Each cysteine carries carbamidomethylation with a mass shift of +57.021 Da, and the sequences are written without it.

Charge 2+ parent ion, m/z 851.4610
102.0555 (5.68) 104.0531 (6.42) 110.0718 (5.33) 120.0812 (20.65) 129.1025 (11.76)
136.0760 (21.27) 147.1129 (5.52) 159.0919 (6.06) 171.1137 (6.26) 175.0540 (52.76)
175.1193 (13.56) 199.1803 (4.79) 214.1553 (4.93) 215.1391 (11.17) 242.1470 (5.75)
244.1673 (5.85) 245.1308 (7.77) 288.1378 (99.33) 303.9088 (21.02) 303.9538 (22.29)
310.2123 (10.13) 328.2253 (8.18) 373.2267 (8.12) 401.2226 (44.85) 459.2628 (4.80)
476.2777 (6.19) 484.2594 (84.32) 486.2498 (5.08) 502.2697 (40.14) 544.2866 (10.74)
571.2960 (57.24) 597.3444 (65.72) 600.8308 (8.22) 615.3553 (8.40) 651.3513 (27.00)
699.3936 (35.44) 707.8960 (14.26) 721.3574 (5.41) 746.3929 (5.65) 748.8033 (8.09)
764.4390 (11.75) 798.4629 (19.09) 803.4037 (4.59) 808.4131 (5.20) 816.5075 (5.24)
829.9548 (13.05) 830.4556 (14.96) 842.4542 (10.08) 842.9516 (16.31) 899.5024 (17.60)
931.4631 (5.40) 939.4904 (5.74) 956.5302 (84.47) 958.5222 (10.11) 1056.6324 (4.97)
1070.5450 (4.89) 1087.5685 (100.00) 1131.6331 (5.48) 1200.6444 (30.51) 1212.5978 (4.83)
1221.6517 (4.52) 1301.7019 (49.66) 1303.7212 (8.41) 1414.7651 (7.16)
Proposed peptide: [Carbamyl]-MLITIMGTVKPNANR
Estimated probability: 0.90
Could also be: n/a
Mods: carbamylation on the N-terminus; Formula: C72H128N22O21S2; Calculated mass: 1700.9066 Da; Intensity explained: 79%; Protein: Galectin-3 (Lgals3, P16110); Organism: Mus musculus
Annotated peaks:
102.0555 (5.68) [unknown] 104.0531 (6.42) [imm M] 110.0718 (5.33) [unknown] 120.0812 (20.65) [unknown] 129.1025 (11.76) [unknown]
136.0760 (21.27) [unknown] 147.1129 (5.52) [unknown] 159.0919 (6.06) [unknown] 171.1137 (6.26) [unknown] 175.0540 (52.76) [b1]
175.1193 (13.56) [y1] 199.1803 (4.79) [unknown] 214.1553 (4.93) [unknown] 215.1391 (11.17) [int IT] 242.1470 (5.75) [unknown]
244.1673 (5.85) [unknown] 245.1308 (7.77) [int IM] 288.1378 (99.33) [b2] 303.9088 (21.02) [unknown] 303.9538 (22.29) [unknown]
310.2123 (10.13) [int LIT-H2O] 328.2253 (8.18) [int LIT] 373.2267 (8.12) [a3] 401.2226 (44.85) [b3] 459.2628 (4.80) [int ITIM]
476.2777 (6.19) [unknown] 484.2594 (84.32) [b4-H2O] 486.2498 (5.08) [unknown] 502.2697 (40.14) [b4] 544.2866 (10.74) [y10++]
571.2960 (57.24) [y5] 597.3444 (65.72) [b5-H2O] 600.8308 (8.22) [y11++] 615.3553 (8.40) [b5] 651.3513 (27.00) [y12++]
699.3936 (35.44) [y6] 707.8960 (14.26) [y13++] 721.3574 (5.41) [unknown] 746.3929 (5.65) [b6] 748.8033 (8.09) [unknown]
764.4390 (11.75) [y14++] 798.4629 (19.09) [y7] 803.4037 (4.59) [unknown] 808.4131 (5.20) [unknown] 816.5075 (5.24) [unknown]
829.9548 (13.05) [unknown] 830.4556 (14.96) [unknown] 842.4542 (10.08) [precursor-H2O++] 842.9516 (16.31) [precursor-NH3++] 899.5024 (17.60) [y8]
931.4631 (5.40) [unknown] 939.4904 (5.74) [unknown] 956.5302 (84.47) [y9] 958.5222 (10.11) [unknown] 1056.6324 (4.97) [unknown]
1070.5450 (4.89) [y10-NH3] 1087.5685 (100.00) [y10] 1131.6331 (5.48) [b10] 1200.6444 (30.51) [y11] 1212.5978 (4.83) [unknown]
1221.6517 (4.52) [unknown] 1301.7019 (49.66) [y12] 1303.7212 (8.41) [unknown] 1414.7651 (7.16) [unknown]

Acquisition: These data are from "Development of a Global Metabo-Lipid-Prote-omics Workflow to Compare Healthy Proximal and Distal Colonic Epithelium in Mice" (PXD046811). Biological source: Mus musculus. Digestion: trypsin. Data were collected with HCD fragmentation on Q Exactive HF-X.